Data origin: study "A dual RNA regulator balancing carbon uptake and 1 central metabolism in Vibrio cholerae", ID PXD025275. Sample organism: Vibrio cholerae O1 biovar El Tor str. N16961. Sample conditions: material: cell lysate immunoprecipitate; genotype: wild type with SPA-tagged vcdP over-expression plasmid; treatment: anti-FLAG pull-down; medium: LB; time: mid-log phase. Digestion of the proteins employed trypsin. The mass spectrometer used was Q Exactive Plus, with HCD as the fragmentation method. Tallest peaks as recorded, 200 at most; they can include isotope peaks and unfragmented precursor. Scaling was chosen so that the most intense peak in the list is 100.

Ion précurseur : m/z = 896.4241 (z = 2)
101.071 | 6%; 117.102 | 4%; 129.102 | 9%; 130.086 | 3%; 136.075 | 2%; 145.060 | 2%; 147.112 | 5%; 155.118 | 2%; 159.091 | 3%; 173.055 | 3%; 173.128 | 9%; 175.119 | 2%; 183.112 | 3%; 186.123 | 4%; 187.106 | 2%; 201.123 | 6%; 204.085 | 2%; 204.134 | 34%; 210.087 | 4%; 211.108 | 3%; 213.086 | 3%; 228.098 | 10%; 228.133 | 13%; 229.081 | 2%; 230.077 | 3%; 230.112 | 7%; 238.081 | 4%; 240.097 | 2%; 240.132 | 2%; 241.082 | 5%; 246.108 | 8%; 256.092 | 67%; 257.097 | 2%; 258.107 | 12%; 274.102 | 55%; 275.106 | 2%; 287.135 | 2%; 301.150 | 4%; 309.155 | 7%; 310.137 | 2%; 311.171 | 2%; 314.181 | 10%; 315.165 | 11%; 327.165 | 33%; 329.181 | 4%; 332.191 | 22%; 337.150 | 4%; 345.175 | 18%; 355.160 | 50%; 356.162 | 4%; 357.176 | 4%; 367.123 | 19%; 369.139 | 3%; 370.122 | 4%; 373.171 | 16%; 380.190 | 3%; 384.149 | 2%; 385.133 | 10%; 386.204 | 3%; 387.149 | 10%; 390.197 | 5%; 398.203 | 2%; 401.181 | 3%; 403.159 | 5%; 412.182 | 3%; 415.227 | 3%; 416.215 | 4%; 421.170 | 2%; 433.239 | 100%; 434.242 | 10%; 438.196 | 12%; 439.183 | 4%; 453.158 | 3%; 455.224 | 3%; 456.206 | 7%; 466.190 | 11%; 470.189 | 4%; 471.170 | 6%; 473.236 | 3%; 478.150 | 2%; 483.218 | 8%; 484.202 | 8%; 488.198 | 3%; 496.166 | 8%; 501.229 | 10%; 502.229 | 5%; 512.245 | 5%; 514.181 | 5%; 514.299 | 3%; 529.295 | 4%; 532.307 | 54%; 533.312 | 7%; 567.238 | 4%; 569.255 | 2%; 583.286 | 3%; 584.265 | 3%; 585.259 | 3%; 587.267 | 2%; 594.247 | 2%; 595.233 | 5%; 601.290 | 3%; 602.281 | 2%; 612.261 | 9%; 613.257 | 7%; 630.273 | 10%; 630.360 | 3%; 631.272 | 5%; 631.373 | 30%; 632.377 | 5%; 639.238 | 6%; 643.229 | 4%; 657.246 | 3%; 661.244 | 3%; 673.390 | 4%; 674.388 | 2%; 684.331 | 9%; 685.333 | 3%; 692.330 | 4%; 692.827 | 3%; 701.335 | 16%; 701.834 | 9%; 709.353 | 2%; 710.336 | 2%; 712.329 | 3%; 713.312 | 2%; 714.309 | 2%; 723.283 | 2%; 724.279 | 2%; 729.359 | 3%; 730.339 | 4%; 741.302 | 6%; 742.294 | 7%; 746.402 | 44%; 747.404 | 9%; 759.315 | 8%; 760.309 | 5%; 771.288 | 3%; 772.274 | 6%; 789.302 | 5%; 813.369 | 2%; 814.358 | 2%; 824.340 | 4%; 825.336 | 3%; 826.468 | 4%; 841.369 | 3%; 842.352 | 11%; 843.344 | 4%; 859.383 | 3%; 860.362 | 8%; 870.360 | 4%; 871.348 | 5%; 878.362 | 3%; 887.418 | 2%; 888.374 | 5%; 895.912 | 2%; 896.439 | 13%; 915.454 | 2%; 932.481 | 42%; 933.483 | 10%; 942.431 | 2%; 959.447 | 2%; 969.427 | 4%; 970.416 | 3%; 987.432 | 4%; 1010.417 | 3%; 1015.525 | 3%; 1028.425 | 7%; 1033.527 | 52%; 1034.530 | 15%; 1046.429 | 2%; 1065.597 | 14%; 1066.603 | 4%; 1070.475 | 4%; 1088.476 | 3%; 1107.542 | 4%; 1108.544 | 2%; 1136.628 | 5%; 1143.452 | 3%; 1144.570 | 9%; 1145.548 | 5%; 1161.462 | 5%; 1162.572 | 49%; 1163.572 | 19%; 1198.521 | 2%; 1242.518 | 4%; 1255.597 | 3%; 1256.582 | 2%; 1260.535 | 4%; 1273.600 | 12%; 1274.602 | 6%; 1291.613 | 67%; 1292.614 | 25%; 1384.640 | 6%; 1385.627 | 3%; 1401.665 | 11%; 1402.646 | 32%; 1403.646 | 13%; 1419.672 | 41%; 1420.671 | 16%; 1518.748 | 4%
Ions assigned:
mz,ion
101.071,Q immonium
129.102,y1-H2O+
130.086,y1-NH3+
145.060,a2+
147.112,y1+
159.091,W immonium
173.055,b2+
173.128,int. TV-CO
183.112,int. TV-H2O
186.123,y2-H2O+
187.106,y2-NH3+
201.123,int. TV
204.134,y2+
228.133,int. VQ
230.112,int. TQ
240.097,int. QE-H2O
246.108,a3+
256.092,b3-H2O+
257.097,b3-H2O+ isotope
258.107,int. QE
274.102,b3+
275.106,b3+ isotope
287.135,int. TQG
311.171,int. TVQ-H2O
314.181,y3-H2O+
315.165,y3-NH3+
329.181,int. TVQ
332.191,y3+
345.175,a4+
355.160,b4-H2O+
356.162,b4-H2O+ isotope
357.176,int. VQE
369.139,int. QEE-H2O
373.171,b4+
386.204,int. GTVQ
387.149,int. QEE
401.181,int. WDV
403.159,int. TWD
415.227,y4-H2O+
416.215,y4-NH3+
433.239,y4+
434.242,y4+ isotope
473.236,a5+
483.218,b5-H2O+
484.202,b5-NH3+
488.198,int. QEET
501.229,b5+
502.229,int. TWDV
514.299,y5-H2O+
532.307,y5+
533.312,y5+ isotope
602.281,a6+
612.261,b6-H2O+
630.273,b6+
631.272,b6+ isotope
631.373,y6+
632.377,y6+ isotope
701.335,y12-H2O++
701.834,y12-H2O++ isotope
710.336,y12++
741.302,b7-H2O+
742.294,b7-NH3+
746.402,y7+
747.404,y7+ isotope
759.315,b7+
842.352,b8-H2O+
860.362,b8+
887.418,precursor-H2O++
915.454,y8-NH3+
932.481,y8+
933.483,y8+ isotope
1015.525,y9-H2O+
1028.425,b9-H2O+
1033.527,y9+
1034.530,y9+ isotope
1143.452,b10-H2O+
1144.570,y10-H2O+
1145.548,y10-NH3+
1161.462,b10+
1162.572,y10+
1163.572,y10+ isotope
1242.518,b11-H2O+
1260.535,b11+
1273.600,y11-H2O+
1274.602,y11-H2O+ isotope
1291.613,y11+
1292.614,y11+ isotope
1401.665,y12-H2O+
1402.646,y12-NH3+
1403.646,y12-NH3+ isotope
1419.672,y12+
1420.671,y12+ isotope
1518.748,y13+
Suggested sequence: N(deam)GTVQEETWDVVTQGK (confident, 99%)
Elemental formula: C76H118N20O30
Error: +0.8 ppm
Matched intensity: 73%
Bond coverage: 14 of 15
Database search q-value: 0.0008
Protein: H-REV 107-related protein (VC_A0346, Q9KMJ7)
Precursor neutral mass: 1790.834 Da